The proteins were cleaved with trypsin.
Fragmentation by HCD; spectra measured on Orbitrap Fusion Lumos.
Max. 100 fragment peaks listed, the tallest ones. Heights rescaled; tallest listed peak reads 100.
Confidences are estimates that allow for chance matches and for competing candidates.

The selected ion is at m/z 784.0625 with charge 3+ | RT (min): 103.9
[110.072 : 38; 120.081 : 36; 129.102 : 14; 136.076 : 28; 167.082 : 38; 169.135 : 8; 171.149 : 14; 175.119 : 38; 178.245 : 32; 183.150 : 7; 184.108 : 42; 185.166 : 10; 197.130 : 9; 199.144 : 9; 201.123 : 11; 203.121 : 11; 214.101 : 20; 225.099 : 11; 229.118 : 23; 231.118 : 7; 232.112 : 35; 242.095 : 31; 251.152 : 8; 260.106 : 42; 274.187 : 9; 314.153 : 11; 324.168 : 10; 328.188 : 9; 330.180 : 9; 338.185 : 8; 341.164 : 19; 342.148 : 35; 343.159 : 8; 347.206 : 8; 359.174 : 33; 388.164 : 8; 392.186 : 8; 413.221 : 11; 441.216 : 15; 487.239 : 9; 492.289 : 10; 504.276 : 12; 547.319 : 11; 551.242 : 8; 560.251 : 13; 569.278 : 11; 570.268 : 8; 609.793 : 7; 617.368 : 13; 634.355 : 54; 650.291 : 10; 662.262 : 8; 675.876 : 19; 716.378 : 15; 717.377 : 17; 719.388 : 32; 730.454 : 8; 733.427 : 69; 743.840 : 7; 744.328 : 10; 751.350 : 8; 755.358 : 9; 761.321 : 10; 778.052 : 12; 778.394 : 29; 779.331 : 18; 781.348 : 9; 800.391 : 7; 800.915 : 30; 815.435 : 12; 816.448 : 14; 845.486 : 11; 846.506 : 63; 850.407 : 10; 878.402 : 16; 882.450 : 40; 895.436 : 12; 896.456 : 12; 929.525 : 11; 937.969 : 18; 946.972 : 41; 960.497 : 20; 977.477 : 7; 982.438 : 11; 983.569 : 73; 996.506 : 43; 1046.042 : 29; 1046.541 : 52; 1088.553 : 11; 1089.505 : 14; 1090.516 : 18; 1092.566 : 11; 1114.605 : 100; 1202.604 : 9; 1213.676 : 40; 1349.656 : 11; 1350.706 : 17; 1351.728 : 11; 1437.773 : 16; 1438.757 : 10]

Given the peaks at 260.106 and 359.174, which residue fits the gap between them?
The gap is 99.068, which matches valine (V), residue mass 99.068.

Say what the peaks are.
175.12 y1, 347.21 y3, 547.32 y5, 634.36 y6, 733.43 y7, 846.51 y8, 983.57 y9, 492.29 y9²⁺, 1114.61 y10, 1213.68 y11, 675.88 y12²⁺, 1437.77 y13, 719.39 y13²⁺, 800.92 y14²⁺, 882.45 y15²⁺, 946.97 y16²⁺, 996.51 y17²⁺, 1046.04 y18²⁺, 260.11 b2, 359.17 b3, 1088.55 b19²⁺, 330.18 y3-NH3, 937.97 y16-H2O²⁺, 242.10 b2-H2O, 341.16 b3-H2O, 342.15 b3-NH3, 441.22 b4-NH3, 569.28 b5-H2O, 570.27 b5-NH3, 982.44 b8-H2O, 560.25 b9-H2O²⁺, 609.79 b10-H2O²⁺, 743.84 b12-H2O²⁺, 744.33 b12-NH3²⁺, 800.39 b13-H2O²⁺, 850.41 b14-NH3²⁺, 232.11 a2, 778.05 prec-H2O³⁺, 778.39 prec-NH3³⁺, 171.15 int VV-CO, 199.14 int VV, 201.12 int SI, 203.12 int MV-CO, 225.10 int SH, 229.12 int VE, 231.12 int MV, 251.15 int HL, 324.17 int SHV, 328.19 int VVE, 388.16 int YSH, 392.19 int VEY, 110.07 imm. H, 136.08 imm. Y, 1046.54 y18²⁺+i

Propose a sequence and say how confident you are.
QMVVEYYSHVMHLVSSITAR
Estimated confidence: 0.99

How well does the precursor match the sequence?
m/z calculated: 784.0609. Resulting error: +2.0 ppm.

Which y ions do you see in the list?
y1, y3, y5, y6, y7, y8, y9, y10, y11, y12, y13, y14, y15, y16, y17 and y18.

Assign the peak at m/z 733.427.
m/z: 733.427 | Ion: y7 | Description: the last 7 residues (VSSITAR), charge 1+